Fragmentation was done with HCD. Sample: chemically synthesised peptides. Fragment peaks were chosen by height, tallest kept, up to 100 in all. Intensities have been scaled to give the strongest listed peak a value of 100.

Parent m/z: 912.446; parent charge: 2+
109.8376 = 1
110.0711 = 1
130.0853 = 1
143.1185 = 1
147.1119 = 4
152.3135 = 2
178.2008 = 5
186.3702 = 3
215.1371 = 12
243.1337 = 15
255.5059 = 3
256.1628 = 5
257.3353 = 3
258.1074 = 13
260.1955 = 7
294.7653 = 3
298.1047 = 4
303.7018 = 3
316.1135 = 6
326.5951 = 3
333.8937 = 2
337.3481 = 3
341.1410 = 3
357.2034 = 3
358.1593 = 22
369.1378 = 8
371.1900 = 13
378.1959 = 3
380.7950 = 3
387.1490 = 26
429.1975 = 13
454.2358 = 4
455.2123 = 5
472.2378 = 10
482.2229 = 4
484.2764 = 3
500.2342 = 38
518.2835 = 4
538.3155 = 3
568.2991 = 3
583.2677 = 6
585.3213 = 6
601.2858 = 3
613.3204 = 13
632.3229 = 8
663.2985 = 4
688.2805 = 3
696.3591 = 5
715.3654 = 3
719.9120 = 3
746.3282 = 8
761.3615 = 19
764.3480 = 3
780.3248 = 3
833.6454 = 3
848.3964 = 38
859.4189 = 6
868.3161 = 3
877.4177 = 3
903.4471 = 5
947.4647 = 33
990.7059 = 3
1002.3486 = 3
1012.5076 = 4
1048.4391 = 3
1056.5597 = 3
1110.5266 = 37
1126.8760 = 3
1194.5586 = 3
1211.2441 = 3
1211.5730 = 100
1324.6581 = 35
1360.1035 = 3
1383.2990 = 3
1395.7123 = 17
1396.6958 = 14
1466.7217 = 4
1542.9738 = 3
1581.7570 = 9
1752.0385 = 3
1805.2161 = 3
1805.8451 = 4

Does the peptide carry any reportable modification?
The answer is no.

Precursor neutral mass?
M = (m/z − 1.00728) × 2 = 1822.877 Da.

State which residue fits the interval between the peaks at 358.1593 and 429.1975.
Gap: 71.0382 | Match: alanine (A) | Residue mass: 71.0371

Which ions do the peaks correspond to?
147.1119 [y1 +K] | 260.1955 [y2 +I] | 518.2835 [y4 +EE] | 632.3229 [y5 +N] | 761.3615 [y6 +E] | 848.3964 [y7 +S] | 947.4647 [y8 +V] | 1110.5266 [y9 +Y] | 1211.5730 [y10 +T] | 1324.6581 [y11 +I] | 1395.7123 [y12 +A] | 1466.7217 [y13 +A] | 1581.7570 [y14 +D] | 243.1337 [b2 +IE] | 358.1593 [b3 +D] | 429.1975 [b4 +A] | 500.2342 [b5 +A] | 613.3204 [b6 +I] | 877.4177 [b8 +TY] | 130.0853 [y1-NH3] | 1194.5586 [y10-NH3] | 482.2229 [b5-H2O] | 696.3591 [b7-H2O] | 859.4189 [b8-H2O] | 215.1371 [a2] | 472.2378 [a5] | 585.3213 [a6] | 903.4471 [prec-H2O++] | 256.1628 [int(AAI)] | 258.1074 [int(DAA)] | 298.1047 [int(EDA-H2O)] | 316.1135 [int(EDA)] | 371.1900 [int(DAAI)] | 387.1490 [int(EDAA)]

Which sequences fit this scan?
IEDAAITYVSENEEIK (very high)

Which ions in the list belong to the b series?
b2, b3, b4, b5, b6 and b8.

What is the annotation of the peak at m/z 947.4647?
The peak at m/z 947.4647 is the ion y8, which here means the last 8 residues (VSENEEIK), charge 1+.